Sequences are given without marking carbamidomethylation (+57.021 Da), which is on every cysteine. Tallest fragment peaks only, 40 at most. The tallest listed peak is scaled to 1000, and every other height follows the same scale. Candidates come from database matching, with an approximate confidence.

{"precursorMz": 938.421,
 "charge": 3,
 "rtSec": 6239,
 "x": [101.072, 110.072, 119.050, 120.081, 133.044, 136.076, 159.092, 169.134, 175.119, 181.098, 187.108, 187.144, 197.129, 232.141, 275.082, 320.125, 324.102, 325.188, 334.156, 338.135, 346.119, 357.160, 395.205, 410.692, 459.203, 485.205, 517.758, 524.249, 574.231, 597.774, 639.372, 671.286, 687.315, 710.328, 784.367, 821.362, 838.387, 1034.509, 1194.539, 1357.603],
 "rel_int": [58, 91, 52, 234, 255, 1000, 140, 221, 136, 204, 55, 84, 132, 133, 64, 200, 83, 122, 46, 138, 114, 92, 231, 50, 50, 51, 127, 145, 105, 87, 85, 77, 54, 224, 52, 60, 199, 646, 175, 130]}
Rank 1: SSYFWLCNALDVYCPVQWEYGR
ID confidence: 99%
Other possibilities: -
Modified residues: only the fixed ones
Theoretical neutral mass: 2812.2414 Da
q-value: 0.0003
Precursor neutral mass: 2812.241 Da
Order not fixed by the main ion series: S1-Y3, C7-D11, V12-Y13, P15-V16
Fragment annotation:
y1	175.119
y2	232.141
y3	395.205
y4	524.249
y5	710.328
y6	838.387
y8	1034.509
y8^2+	517.758
y9	1194.539
y9^2+	597.774
b3	338.135
b4	485.205
b5	671.286
b6	784.367
b11	1357.603
y6-NH3	821.362
y6-H2O^2+	410.692
b3-H2O	320.125
internal PV-CO	169.134
internal PV	197.129
internal CN	275.082
internal YC	324.102
internal PVQ	325.188
internal FW	334.156
internal CNA	346.119
internal CPV	357.160
internal LCNA	459.203
immonium Q	101.072
immonium F	120.081
immonium C(cam)	133.044
immonium Y	136.076
immonium W	159.092

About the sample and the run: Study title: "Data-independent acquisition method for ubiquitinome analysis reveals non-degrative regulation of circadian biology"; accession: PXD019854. The analysed material came from Homo sapiens. Protease used: trypsin. Instrument: Q Exactive (fragmentation by HCD).